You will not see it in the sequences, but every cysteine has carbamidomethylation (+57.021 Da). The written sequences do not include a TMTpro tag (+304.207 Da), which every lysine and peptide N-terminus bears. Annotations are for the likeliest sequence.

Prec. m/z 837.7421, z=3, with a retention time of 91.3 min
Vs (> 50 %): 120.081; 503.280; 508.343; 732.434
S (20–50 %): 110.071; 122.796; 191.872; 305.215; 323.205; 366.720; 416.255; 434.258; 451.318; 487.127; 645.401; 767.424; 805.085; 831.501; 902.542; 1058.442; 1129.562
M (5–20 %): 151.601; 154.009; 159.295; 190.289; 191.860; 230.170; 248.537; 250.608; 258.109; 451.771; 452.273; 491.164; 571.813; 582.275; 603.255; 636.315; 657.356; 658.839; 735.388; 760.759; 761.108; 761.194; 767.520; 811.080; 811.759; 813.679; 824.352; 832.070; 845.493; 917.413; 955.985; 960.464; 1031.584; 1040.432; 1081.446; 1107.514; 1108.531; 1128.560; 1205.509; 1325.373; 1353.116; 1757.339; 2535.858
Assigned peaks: y1 at 451.318, y2 at 508.343, y3 at 645.401, y3^2+ at 323.205, y4 at 732.434, y4^2+ at 366.720, y5 at 831.501, y5^2+ at 416.255, y6 at 902.542, y6^2+ at 451.771, y7 at 1031.584, y15^2+ at 955.985, b1 at 434.258, b7 at 1058.442, b8 at 1205.509, y8-NH3^2+ at 571.813, b2-H3PO4 at 503.280, b4-H3PO4 at 657.356, b5-H2O at 824.352, b7-H3PO4 at 960.464, b7-H2O at 1040.432, prec-H3PO4^3+ at 805.085, prec-NH3^3+ at 832.070, internal-QE at 258.109, Imm-H at 110.071, Imm-F at 120.081, intact tag at 305.215, y6^2+ M+1 at 452.273
Putative IDs: {"ES(+79.97)PGSSEFFQEAVSHGK": "near certain, 99%"}
Mass error: +2.7 ppm | Explained intensity: 61% | Bond coverage: 11 of 16 | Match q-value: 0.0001 | Neutral mass: 2510.204 Da

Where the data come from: Sample from Mus musculus. Recorded for this sample: material: whole brain; time: postnatal day 21; extract: phosphopeptide immunoaffinity enrichment. Cleaved with trypsin. The mass spectrometer used was Orbitrap Fusion, with HCD as the fragmentation method.